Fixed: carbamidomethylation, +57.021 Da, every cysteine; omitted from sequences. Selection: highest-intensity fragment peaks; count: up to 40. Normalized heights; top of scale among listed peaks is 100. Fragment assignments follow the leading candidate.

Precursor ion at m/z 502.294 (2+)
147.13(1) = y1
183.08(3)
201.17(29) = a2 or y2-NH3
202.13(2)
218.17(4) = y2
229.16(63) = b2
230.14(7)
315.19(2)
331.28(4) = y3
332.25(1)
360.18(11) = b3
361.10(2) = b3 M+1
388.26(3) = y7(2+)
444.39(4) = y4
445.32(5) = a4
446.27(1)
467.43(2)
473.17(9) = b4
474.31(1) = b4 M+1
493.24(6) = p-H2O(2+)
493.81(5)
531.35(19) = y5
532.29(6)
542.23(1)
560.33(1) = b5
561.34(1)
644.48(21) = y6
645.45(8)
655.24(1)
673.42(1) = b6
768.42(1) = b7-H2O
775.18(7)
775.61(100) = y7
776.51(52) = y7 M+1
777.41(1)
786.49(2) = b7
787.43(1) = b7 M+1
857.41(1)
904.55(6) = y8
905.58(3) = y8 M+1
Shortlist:
1) VEMLSILAK - 0.99
Molecular formula: C45H82N10O13S
Share of listed intensity explained: 88%
Bonds covered: 8 of 8
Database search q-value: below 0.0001
Protein's organism: Prymnesium parvum
Neutral mass: 1002.573 Da

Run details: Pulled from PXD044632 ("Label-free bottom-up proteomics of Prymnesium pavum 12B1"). The sample under study is from Prymnesium parvum. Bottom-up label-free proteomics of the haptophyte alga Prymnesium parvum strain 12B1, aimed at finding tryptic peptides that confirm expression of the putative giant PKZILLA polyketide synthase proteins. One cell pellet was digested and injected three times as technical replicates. Experimental condition: strain: 12B1; material: lyophilized cell pellet; extract: tryptic peptides (urea/SDS lysate). Protease for the digest: trypsin. Peptides were fragmented with CID and the spectra were recorded on Orbitrap Fusion. Fragment m/z values are accurate only to about 0.5.